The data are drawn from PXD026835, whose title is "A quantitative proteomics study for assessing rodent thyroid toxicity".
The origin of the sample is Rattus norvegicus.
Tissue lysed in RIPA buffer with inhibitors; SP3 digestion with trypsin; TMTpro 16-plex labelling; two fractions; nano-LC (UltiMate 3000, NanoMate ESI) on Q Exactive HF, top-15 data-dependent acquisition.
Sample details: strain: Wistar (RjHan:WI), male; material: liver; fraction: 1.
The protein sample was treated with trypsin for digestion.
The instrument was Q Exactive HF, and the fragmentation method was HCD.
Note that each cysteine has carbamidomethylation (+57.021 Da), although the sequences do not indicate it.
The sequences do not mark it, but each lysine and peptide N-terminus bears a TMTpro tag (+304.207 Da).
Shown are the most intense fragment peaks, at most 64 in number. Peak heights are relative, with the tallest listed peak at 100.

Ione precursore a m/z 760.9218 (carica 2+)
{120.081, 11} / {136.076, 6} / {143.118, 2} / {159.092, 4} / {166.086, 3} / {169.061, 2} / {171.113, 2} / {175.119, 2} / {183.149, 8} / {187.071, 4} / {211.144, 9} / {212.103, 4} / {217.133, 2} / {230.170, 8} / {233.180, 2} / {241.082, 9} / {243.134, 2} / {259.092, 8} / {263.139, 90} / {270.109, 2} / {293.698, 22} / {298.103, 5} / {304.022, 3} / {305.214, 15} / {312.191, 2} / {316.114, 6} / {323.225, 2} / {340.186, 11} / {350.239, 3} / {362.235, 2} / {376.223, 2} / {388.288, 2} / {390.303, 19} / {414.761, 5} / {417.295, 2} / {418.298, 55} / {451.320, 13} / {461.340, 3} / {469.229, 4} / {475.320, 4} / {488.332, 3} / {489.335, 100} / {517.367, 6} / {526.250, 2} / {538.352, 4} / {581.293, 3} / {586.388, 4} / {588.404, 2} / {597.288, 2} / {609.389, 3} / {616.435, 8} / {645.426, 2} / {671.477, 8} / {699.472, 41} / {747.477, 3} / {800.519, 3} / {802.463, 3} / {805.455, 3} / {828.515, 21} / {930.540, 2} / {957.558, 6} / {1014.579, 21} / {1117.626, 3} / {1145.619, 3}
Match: IAPLEEGMLPF
Estimated confidence: firm, 99%
Share of listed intensity explained: 78%
Backbone bonds with an ion: 10 of 10
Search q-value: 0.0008
Protein: Electrogenic aspartate/glutamate antiporter SLC25A13, mitochondrial (Slc25a13, F1LZW6)
Species: Rattus norvegicus
Precursor neutral mass: 1519.829 Da
Residues whose order the peaks leave open: none
Peak annotations: 166.086 y1 +F | 263.139 y2 +P | 376.223 y3 +L | 418.298 b1 +I | 489.335 b2 +A | 586.388 b3 +P | 699.472 b4 +L | 828.515 b5 +E | 957.558 b6 +E | 1014.579 b7 +G | 1145.619 b8 +M | 390.303 a1 | 461.340 a2 | 671.477 a4 | 800.519 a5 | 1117.626 a8 | 169.061 int EG-H2O | 183.149 int PL-CO | 187.071 int EG | 211.144 int PL | 241.082 int EE-H2O | 243.134 int LE | 259.092 int EE | 298.103 int EEG-H2O | 316.114 int EEG | 340.186 int PLE | 469.229 int PLEE | 526.250 int PLEEG | 120.081 immonium F | 305.214 intact tag